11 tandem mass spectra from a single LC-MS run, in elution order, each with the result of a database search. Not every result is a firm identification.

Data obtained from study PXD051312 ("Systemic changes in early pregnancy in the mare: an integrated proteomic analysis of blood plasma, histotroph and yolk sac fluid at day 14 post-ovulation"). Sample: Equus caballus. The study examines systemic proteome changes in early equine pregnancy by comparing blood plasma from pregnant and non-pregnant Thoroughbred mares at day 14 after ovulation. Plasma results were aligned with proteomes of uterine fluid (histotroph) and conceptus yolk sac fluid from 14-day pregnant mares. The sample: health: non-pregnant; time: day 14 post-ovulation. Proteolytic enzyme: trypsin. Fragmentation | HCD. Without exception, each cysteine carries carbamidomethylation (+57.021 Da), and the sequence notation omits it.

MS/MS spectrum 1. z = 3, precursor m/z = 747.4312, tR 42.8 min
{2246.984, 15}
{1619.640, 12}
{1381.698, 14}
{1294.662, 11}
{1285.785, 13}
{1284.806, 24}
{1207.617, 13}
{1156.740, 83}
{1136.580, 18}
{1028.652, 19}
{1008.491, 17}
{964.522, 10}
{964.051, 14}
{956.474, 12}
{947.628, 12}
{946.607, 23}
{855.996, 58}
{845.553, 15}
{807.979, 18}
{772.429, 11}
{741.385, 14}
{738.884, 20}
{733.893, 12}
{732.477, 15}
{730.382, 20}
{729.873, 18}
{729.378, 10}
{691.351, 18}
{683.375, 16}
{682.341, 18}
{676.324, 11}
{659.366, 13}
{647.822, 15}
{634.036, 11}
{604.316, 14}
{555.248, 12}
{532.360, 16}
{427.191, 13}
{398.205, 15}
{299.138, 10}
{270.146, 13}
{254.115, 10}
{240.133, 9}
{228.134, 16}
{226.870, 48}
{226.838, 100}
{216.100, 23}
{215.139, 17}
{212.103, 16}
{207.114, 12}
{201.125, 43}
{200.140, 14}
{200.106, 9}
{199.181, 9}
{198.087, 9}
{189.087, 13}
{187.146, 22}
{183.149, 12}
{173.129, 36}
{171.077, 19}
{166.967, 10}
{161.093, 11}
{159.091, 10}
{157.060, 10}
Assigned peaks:
y4	532.360
y6 +TV	732.477
y7 +I	845.553
y8 +T	946.607
y10 +PL	1156.740
y11 +Q	1284.806
y15²⁺	855.996
b2 +LS	201.125
a2	173.129
int(PNS)	299.138
Sequence: LSINTPNSQQPLTITVKTRK at M+1
P(correct): 65%
Not ruled out: LSIN[+0.9840]TPNSQQPLTITVKTRK (25%)
A deamidated peptide is hard to tell from a heavier isotope of the unmodified one.
Protein's organism: Equus caballus

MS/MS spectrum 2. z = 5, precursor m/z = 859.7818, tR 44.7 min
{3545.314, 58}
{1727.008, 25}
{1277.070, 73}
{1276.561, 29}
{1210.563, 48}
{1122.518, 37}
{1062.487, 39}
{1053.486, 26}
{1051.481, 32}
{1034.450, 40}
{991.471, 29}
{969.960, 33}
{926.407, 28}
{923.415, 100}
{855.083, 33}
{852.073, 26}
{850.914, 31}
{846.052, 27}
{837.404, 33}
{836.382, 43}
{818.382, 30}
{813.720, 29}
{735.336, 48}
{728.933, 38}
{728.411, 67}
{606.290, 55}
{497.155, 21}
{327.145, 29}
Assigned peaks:
y5	606.290
y6 +E	735.336
y7 +T	836.382
y8 +S	923.415
y9 +Q	1051.481
y10 +A	1122.518
b22²⁺	1276.561
y7-H2O	818.382
y9-NH3	1034.450
b17-NH3²⁺	1053.486
b22²⁺+i	1277.070
Sequence: WCAIGHHEKVKCDEWSVNSGGNIECESAQSTEDCIAK at M+3
P(correct): 55%
Not ruled out: something unlisted (45%)

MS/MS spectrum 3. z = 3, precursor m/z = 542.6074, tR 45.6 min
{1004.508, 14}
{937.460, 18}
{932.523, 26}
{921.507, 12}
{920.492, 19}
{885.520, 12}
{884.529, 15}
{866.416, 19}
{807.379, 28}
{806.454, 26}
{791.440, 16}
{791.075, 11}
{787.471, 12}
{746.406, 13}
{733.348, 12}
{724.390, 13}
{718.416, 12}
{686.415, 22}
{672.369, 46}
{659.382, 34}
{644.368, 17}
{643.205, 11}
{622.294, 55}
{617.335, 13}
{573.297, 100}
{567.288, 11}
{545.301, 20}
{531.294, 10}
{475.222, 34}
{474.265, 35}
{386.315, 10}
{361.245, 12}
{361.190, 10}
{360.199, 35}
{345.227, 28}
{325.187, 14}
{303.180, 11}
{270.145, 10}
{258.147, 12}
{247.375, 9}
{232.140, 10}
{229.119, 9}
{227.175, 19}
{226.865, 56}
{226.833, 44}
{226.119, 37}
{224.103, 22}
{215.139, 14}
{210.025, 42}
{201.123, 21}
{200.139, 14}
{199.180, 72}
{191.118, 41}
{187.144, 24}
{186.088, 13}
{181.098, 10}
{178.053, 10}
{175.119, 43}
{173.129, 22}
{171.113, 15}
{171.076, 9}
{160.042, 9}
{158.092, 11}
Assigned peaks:
y1 +R	175.119
y2 +Q	303.180
y3 +G	360.199
y4 +N[+0.9840]	475.222
y5 +F	622.294
y7 +GQ	807.379
b5	573.297
b6 +V	672.369
b9 +FGQ	1004.508
y1-NH3	158.092
b10-H2O²⁺	567.288
a5	545.301
a6	644.368
Sequence: SRSIEVFGQFN[+0.9840]GQR
P(correct): 99%
Not ruled out: none
Modified residues: deamidation on N11
Backbone bonds with an ion: 8 of 13
Protein's organism: Equus caballus
Residues whose order the peaks leave open: S1-E5, G8-Q9

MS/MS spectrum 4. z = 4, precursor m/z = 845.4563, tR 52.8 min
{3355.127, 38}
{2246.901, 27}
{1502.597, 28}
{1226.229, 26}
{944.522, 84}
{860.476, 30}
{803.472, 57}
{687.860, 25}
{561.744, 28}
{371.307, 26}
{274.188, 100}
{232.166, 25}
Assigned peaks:
y2 +VR	274.188
y15²⁺	860.476
y17²⁺ +PA	944.522
b13-H2O²⁺	687.860
Sequence: TKTETITGFQVDAVPAN[+0.9840]GQPPIQRTIKPDVR
P(correct): 40%
Not ruled out: TKTETITGFQVDAVPANGQPPIQ[+0.9840]RTIKPDVR (10%); TKTETITGFQVDAVPANGQ[+0.9840]PPIQRTIKPDVR (10%); something unlisted (40%)
The fragments leave the site open.

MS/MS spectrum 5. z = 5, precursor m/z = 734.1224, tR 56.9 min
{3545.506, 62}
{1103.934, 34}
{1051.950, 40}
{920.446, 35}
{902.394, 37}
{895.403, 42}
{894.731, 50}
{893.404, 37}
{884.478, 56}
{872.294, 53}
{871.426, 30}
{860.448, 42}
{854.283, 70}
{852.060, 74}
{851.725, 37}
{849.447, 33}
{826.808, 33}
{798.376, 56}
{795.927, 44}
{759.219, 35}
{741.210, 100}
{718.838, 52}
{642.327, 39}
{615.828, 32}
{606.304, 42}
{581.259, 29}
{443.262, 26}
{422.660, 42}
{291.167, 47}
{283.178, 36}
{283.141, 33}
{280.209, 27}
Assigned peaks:
y3 +SGK	291.167
y6 +DSI	606.304
y8 +HQ	871.426
y12²⁺	718.838
b6	759.219
b7 +L	872.294
b6-H2O	741.210
b7-H2O	854.283
Sequence: ECCHGDLLECADDRADLAKYICEHQDSISGK at M+1
P(correct): 60%
Not ruled out: something unlisted (40%)

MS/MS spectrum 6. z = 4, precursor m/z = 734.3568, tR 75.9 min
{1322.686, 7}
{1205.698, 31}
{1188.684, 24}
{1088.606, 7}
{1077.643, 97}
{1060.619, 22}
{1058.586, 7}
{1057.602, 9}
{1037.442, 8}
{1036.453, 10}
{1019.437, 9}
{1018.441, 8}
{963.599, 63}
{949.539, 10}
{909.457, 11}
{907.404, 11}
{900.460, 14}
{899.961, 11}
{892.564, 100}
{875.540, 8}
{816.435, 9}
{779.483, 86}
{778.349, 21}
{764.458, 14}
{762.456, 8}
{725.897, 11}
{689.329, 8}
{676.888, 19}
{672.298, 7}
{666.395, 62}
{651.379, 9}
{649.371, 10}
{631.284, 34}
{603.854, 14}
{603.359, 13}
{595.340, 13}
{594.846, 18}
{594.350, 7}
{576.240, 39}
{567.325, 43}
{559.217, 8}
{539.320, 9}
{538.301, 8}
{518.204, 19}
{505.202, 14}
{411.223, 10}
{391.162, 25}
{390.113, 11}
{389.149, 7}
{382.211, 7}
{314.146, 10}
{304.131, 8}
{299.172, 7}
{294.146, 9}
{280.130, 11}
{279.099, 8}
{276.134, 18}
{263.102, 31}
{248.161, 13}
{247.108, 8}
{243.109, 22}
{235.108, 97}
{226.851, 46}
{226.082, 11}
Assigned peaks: none made
Sequence: not identified

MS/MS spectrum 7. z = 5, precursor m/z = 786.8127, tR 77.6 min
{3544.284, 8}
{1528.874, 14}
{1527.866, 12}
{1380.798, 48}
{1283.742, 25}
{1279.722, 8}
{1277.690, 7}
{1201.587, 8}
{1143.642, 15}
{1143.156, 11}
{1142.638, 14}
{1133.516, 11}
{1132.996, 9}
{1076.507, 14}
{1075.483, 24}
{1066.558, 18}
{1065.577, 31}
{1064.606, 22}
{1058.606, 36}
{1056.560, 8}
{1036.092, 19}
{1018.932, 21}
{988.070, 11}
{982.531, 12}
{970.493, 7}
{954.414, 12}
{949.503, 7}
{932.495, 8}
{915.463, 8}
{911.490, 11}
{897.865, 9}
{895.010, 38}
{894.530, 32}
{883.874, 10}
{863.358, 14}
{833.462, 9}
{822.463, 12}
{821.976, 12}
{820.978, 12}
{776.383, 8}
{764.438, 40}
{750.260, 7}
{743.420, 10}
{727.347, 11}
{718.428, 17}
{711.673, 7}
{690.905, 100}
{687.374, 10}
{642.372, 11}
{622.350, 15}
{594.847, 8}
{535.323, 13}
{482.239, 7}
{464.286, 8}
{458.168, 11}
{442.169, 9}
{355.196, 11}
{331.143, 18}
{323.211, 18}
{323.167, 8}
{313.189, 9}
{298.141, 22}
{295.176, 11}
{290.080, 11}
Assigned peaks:
y6	718.428
y7 +D	833.462
y9 +PK	1058.606
y11 +PK	1283.742
y11²⁺	642.372
y12 +P	1380.798
y12²⁺	690.905
y13 +F	1527.866
y13²⁺	764.438
y14²⁺ +I	820.978
y15²⁺ +F	894.530
y18²⁺ +PSV	1036.092
y19²⁺ +G	1064.606
y21²⁺ +GV	1142.638
b6	743.420
b8 +N[+0.9840]G	915.463
b9 +C	1075.483
b22²⁺	1201.587
int(EC)	290.080
int(PAE)	298.141
int(CLG)	331.143
int(CPAE)	458.168
y13+i	1528.874
Sequence: IVIKECN[+0.9840]GCPAECLGVGPSVFIFPPKPKDVLMISR at M+1
P(correct): 90%
Not ruled out: none
Modified residues: deamidation on N7
Backbone bonds with an ion: 14 of 34
Protein's organism: Equus caballus
Residues whose order the peaks leave open: I1-C6, N7-G8, P10-L14, G15-V16, P18-V20, P25-K26, P27-K28, V30-R35

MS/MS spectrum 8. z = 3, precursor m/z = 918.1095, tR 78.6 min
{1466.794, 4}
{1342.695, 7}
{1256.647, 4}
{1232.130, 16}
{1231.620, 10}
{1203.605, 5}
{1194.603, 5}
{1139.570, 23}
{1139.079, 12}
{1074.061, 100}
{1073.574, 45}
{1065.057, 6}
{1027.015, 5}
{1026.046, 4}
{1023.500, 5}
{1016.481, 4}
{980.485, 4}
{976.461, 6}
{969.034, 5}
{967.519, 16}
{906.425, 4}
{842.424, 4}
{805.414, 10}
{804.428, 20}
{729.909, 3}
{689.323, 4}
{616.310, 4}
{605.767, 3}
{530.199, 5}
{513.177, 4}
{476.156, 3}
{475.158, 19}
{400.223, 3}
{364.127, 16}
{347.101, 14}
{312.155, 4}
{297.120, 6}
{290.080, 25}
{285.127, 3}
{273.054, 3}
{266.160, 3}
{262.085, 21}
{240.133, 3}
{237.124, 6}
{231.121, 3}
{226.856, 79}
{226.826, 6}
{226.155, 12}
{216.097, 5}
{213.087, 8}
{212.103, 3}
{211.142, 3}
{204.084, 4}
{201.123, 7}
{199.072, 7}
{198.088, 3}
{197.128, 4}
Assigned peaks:
y8	804.428
y10 +GD	976.461
y18²⁺	967.519
y21²⁺ +MPD	1139.079
b2 +CE	290.080
b3 +G	347.101
b4 +Q	475.158
y20-NH3²⁺	1065.057
y22-NH3²⁺	1194.603
a2	262.085
int(PDV)	312.155
y21²⁺+i	1139.570
Sequence: CEGQMPDVTFELLRVGDTEASAVAR at M+1
P(correct): 90%
Not ruled out: none
Modified residues: only the fixed ones
Backbone bonds with an ion: 6 of 24
Protein's organism: Equus caballus
Residues whose order the peaks leave open: C1-E2, M5-D7, V8-V15, G16-D17, T18-R25

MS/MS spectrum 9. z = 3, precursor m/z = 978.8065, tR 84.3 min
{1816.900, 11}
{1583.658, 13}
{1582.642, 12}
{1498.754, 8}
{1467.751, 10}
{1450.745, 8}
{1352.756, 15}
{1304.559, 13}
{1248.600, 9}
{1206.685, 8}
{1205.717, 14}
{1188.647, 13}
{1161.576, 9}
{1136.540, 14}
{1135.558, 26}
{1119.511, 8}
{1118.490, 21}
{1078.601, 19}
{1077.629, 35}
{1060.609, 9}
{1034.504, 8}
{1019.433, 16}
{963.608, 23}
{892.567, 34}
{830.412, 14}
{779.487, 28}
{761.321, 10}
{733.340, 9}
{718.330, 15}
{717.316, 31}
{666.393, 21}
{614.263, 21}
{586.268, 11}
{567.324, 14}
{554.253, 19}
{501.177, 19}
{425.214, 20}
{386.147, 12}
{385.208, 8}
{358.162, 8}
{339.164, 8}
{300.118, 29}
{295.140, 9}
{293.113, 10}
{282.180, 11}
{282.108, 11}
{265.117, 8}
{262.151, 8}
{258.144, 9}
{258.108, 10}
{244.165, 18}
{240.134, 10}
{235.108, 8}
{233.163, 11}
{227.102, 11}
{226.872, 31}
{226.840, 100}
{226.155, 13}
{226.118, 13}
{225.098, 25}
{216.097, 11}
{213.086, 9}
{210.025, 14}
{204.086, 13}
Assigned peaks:
y4	567.324
y5 +V	666.393
y6 +I	779.487
y7 +L	892.567
y8 +A	963.608
y9 +N	1077.629
y10 +Q	1205.717
y11 +F	1352.756
y15	1816.900
b2 +KN[-17.0265]	226.118
b3 +C	386.147
b4 +D	501.177
b5 +L	614.263
b6 +F	761.321
b8 +EE	1019.433
b9 +V	1118.490
b11 +GE	1304.559
b13 +YD	1582.642
y9-NH3	1060.609
y12-NH3	1450.745
a5	586.268
a6	733.340
int(EEV)	358.162
b13+i	1583.658
Sequence: KN[-17.0265]CDLFEEVGEYDFQNALIVRYTK
P(correct): 70%
Not ruled out: something unlisted (30%)

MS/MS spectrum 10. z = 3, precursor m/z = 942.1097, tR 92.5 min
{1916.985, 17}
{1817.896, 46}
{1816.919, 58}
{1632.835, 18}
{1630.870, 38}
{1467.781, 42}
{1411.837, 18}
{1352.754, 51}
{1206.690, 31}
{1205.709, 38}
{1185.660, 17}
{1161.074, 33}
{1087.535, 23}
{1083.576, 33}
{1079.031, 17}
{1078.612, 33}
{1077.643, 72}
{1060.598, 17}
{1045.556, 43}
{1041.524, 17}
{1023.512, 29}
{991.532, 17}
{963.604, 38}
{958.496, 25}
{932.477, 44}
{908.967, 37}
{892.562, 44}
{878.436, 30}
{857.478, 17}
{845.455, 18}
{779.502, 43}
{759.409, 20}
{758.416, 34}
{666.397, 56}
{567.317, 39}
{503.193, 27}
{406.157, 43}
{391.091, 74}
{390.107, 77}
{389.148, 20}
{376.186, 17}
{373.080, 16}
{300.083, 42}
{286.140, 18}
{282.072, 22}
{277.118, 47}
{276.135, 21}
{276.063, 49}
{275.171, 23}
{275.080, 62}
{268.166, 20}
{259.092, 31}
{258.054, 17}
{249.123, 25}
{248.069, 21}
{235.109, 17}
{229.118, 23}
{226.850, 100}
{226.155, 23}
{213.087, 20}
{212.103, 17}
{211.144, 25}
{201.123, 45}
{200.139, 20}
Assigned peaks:
y4	567.317
y5 +V	666.397
y7 +LI	892.562
y8 +A	963.604
y9 +N	1077.643
y10 +Q	1205.709
y11 +F	1352.754
y12 +D	1467.781
y13 +Y	1630.870
y15 +GE	1816.919
y15²⁺	908.967
y16²⁺ +V	958.496
y18²⁺ +EE	1087.535
y19²⁺ +F	1161.074
b2 +NC	275.080
b3 +D	390.107
b4 +L	503.193
y9-NH3	1060.598
y18-NH3²⁺	1079.031
b2-NH3	258.054
b3-NH3	373.080
int(EVG)	286.140
int(DLF)	376.186
int(CDL)	389.148
int(FEE)	406.157
Sequence: NCDLFEEVGEYDFQNALIVRYTK at M+1
P(correct): 85%
Not ruled out: something unlisted (15%)
Modified residues: only the fixed ones
Backbone bonds with an ion: 15 of 22
Protein's organism: Equus caballus
Residues whose order the peaks leave open: N1-C2, G9-E10, R20-K23

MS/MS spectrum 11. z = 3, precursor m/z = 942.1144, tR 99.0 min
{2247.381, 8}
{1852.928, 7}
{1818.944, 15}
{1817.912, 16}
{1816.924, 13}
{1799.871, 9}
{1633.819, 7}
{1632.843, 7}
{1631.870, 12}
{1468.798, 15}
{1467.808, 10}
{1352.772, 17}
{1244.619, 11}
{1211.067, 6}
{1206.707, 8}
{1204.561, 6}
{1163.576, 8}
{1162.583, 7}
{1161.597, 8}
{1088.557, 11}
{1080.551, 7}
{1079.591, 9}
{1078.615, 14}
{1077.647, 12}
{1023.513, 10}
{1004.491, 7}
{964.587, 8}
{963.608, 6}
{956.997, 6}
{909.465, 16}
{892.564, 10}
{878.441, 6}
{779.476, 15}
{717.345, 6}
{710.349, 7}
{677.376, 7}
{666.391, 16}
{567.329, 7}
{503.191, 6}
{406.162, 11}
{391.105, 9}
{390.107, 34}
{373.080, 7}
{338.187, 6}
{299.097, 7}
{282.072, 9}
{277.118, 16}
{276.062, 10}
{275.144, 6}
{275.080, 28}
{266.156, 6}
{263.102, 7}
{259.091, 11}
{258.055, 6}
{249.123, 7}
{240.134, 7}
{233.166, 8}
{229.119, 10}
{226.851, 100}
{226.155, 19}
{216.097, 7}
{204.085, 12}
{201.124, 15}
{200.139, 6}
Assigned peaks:
y4	567.329
y5 +V	666.391
y6 +I	779.476
y7 +L	892.564
y8 +A	963.608
y9 +N[+0.9840]	1078.615
y10 +Q	1206.707
y11²⁺ +F	677.376
y12 +D	1468.798
y13 +Y	1631.870
y15 +GE	1817.912
y15²⁺	909.465
y17²⁺ +EV	1023.513
b2 +NC	275.080
b3 +D	390.107
b4 +L	503.191
y15-H2O	1799.871
b2-NH3	258.055
b3-NH3	373.080
int(FEE)	406.162
Sequence: NCDLFEEVGEYDFQN[+0.9840]ALIVRYTK
P(correct): 50%
Not ruled out: NCDLFEEVGEYDFQ[+0.9840]NALIVRYTK (25%); NCDLFEEVGEYDFQNALIVRYTK at M+1 (5%); something unlisted (20%)
Protein's organism: Equus caballus